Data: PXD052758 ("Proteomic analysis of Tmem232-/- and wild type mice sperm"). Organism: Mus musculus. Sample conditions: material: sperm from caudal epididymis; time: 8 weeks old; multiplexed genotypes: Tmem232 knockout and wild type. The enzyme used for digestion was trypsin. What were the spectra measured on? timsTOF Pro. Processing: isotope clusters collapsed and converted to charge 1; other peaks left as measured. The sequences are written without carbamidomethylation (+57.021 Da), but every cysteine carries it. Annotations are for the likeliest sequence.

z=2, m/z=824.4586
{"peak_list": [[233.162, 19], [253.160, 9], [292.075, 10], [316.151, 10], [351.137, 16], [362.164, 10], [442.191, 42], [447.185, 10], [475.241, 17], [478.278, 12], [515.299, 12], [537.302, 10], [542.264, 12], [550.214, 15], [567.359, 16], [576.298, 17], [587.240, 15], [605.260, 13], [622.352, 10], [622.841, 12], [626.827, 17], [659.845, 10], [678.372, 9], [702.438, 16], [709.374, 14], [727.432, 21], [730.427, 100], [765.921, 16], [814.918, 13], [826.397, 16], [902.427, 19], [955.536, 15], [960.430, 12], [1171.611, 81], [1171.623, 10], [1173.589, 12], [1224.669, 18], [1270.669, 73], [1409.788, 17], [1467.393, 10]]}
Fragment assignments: 316.151: TDV internal, 442.191: PQTD internal, 478.278: b8(2+), 567.359: b5, 626.827: b11-H2O(2+), 709.374: b12(2+), 730.427: b6, 765.921: b13(2+), 955.536: b8, 1171.611: b10, 1270.669: b11
Leading candidate: LRPLSYPQTDVFLV [99%]
PTMs: none; Monoisotopic mass: 1646.9032 Da; Mass error: -0.3 ppm; Share of listed intensity explained: 50%; Bonds covered: 7 of 13; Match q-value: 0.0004; Protein match: Cell division control protein 42 homolog (Cdc42, P60766); Termini: one end was not made by the enzyme